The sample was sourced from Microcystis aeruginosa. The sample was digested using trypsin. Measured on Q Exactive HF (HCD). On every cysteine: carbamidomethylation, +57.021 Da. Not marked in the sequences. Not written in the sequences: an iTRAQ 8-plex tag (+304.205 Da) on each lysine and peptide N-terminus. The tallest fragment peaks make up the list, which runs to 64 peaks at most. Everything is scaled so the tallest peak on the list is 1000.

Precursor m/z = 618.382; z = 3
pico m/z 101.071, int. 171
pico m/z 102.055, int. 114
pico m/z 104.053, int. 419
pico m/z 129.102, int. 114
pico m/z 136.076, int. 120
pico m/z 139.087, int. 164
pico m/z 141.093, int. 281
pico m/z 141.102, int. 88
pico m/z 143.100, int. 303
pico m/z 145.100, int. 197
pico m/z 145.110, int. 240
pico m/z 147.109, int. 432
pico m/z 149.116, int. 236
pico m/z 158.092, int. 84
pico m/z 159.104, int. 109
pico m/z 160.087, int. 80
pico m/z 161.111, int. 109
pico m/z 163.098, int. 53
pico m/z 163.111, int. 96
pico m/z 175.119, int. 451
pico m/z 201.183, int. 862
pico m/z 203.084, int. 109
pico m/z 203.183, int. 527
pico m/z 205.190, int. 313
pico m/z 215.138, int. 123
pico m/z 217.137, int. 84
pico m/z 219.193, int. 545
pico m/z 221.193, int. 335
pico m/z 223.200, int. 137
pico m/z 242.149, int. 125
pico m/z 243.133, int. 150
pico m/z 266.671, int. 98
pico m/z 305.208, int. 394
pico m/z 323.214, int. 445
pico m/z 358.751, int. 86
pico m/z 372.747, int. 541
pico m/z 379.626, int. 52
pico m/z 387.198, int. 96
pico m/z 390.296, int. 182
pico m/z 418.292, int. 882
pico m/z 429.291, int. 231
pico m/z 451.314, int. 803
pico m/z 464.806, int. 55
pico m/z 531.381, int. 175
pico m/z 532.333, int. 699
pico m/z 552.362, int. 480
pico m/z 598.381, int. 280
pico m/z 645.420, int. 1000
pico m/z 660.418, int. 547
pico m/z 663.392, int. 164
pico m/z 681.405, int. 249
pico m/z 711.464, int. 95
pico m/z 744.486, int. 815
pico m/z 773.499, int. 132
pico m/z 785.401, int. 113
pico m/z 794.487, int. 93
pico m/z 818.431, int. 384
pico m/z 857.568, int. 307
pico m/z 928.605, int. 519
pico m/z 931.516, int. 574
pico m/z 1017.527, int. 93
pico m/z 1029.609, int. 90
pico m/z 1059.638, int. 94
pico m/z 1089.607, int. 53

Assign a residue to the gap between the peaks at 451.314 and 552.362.
Difference 101.048, in line with threonine (T) (residue mass 101.048).

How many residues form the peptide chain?
It has 11 residues.

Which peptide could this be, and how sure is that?
INLVLAMLETK, almost certain

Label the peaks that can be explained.
m/z 102.055: E immonium
m/z 104.053: M immonium
m/z 305.208: intact tag
m/z 390.296: a1
m/z 418.292: b1
m/z 451.314: y1
m/z 532.333: b2
m/z 552.362: y2
m/z 645.420: b3
m/z 663.392: y3-H2O
m/z 681.405: y3
m/z 744.486: b4
m/z 794.487: y4
m/z 857.568: b5
m/z 928.605: b6
m/z 1059.638: b7

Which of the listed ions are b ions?
b1, b2, b3, b4, b5, b6 and b7.

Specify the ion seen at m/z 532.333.
The signal at m/z 532.333 is annotated b2: the first 2 residues (IN), charge 1+.